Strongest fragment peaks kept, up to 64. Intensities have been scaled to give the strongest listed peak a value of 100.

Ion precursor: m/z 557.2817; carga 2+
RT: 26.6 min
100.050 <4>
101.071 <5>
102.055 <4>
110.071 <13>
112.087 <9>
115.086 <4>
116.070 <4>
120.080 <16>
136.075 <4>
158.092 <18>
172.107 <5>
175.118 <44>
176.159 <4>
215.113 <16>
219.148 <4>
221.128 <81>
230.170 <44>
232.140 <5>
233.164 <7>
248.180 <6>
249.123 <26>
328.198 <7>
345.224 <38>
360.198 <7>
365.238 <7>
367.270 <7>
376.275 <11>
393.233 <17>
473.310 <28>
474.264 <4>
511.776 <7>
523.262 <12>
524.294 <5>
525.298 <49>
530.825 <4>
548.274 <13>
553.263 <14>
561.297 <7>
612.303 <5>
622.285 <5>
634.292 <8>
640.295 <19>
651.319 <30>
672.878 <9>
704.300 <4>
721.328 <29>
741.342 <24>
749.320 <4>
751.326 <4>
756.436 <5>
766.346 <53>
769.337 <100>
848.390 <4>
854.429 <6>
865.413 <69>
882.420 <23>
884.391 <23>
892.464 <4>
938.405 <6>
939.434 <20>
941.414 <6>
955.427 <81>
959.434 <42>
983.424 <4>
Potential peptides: {"[+229.1629]-YC[+57.0215]SEIGR": "very strong, 99%"}
Modified residues: a TMT 6/10/11-plex tag on the N-terminus and carbamidomethylation on C2
Chemical formula: C44[13C]4H77N12[15N]O15S
Monoisotopic mass: 1112.5487 Da
Mass error: +0.1 ppm
Share of listed intensity explained: 43%
Backbone bonds with an ion: 6 of 6
Protein: Glutathione hydrolase (GGT1, A0ABI7Z0N0)
Residues whose order the peaks leave open: none
Assignments: y1+ at 175.118 | y2+ at 232.140 | y3+ at 345.224 | y4+ at 474.264 | y5+ at 561.297 | y6+ at 721.328 | b1+ at 393.233 | b2+ at 553.263 | b3+ at 640.295 | b4+ at 769.337 | b5+ at 882.420 | b6+ at 939.434 | y1-NH3+ at 158.092 | y2-NH3+ at 215.113 | y3-NH3+ at 328.198 | y6-NH3+ at 704.300 | b3-H2O+ at 622.285 | b4-H2O+ at 751.326 | a1+ at 365.238 | a3+ at 612.303 | a4+ at 741.342 | a5+ at 854.429 | p-H2O++ at 548.274 | E immonium at 102.055 | R-NH3 immonium at 112.087 | Y immonium at 136.075 | cleaved tag at 230.170

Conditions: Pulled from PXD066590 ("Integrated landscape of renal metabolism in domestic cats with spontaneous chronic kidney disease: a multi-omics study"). Taxonomy: Felis catus. Sample details: material: kidney cortex. Digestion enzyme: trypsin. Source instrument: Orbitrap Fusion Lumos.